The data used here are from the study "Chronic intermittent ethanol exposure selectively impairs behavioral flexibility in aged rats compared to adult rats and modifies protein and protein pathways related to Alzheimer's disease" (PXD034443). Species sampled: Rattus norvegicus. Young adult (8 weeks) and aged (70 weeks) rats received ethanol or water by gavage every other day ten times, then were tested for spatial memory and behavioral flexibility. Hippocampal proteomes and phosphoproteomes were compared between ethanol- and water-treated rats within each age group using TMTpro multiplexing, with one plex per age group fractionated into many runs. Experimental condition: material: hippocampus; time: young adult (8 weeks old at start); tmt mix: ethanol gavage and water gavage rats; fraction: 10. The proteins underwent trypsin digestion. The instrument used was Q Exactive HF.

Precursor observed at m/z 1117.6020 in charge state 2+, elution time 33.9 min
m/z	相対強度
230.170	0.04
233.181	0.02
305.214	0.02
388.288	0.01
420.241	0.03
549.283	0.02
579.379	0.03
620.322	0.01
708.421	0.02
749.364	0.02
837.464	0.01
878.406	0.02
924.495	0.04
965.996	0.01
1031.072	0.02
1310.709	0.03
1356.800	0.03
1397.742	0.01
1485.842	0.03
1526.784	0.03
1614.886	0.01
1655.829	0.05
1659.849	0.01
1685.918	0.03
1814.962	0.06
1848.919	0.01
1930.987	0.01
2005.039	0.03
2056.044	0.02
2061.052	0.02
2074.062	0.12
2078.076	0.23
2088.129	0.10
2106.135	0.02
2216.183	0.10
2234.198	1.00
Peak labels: {"y2 +K[TMTpro]Q": 579.379, "y3 +E": 708.421, "y4 +E": 837.464, "y5 +S": 924.495, "y6 +K[TMTpro]": 1356.800, "y7 +E": 1485.842, "y8 +E": 1614.886, "y9 +A": 1685.918, "y10 +E": 1814.962, "b1 +[TMTpro]-D": 420.241, "b2 +E": 549.283, "b3 +A": 620.322, "b4 +E": 749.364, "b5 +E": 878.406, "b6 +K[TMTpro]": 1310.709, "b7 +S": 1397.742, "b8 +E": 1526.784, "b9 +E": 1655.829, "b10 +K[TMTpro]": 2088.129, "precursor": 2234.198, "intact tag": 305.214}
Top hit: [TMTpro]-DEAEEK[TMTpro]SEEK[TMTpro]Q
Conf.: secure, 99%
PTMs: a TMTpro tag on the N-terminus, a TMTpro tag on K6 and a TMTpro tag on K10
Error: -0.0 ppm
Backbone bonds with an ion: 10 of 10
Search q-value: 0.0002